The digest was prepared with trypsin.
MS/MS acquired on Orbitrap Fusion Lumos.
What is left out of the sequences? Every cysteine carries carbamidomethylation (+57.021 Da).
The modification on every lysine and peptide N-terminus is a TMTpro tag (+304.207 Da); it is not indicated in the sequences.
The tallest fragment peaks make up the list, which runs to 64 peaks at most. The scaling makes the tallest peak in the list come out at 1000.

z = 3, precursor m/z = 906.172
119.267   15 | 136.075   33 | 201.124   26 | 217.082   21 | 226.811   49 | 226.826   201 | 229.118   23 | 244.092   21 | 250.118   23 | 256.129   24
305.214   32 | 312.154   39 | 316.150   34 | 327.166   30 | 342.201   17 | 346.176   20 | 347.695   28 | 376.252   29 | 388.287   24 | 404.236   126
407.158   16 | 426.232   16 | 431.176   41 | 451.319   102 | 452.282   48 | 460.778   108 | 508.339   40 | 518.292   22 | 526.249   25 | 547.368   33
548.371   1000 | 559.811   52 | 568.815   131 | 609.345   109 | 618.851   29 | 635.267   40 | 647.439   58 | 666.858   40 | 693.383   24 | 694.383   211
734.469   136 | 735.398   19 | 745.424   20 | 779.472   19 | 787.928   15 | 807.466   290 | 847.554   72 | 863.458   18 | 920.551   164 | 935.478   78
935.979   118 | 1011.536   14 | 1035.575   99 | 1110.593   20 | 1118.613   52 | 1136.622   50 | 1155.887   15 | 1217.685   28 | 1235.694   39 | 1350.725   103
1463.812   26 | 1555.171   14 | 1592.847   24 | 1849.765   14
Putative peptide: FGGQILDTVDIENYISVPK 0.99
Modified residues: only the fixed ones | Formula: C112[13C]14H200N24[15N]4O37 | Theoretical neutral mass: 2715.4980 Da | Share of listed intensity explained: 63% | Bond coverage: 15 of 18 | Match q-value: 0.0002 | Measured neutral mass: 2715.494 Da
Assignments: 136.075 immonium Y, 201.124 TV internal, 217.082 DT internal, 229.118 LD internal, 244.092 EN internal, 305.214 tag ion, 316.150 DTV internal, 342.201 ILD internal, 407.158 ENY internal, 431.176 DTVD internal, 451.319 y1, 452.282 b1, 548.371 y2, 647.439 y3, 694.383 b4, 734.469 y4, 779.472 a5, 807.466 b5, 847.554 y5, 920.551 b6, 1035.575 b7, 1118.613 b8-H2O, 1136.622 b8, 1217.685 b9-H2O, 1235.694 b9, 1350.725 b10, 1463.812 b11, 1592.847 b12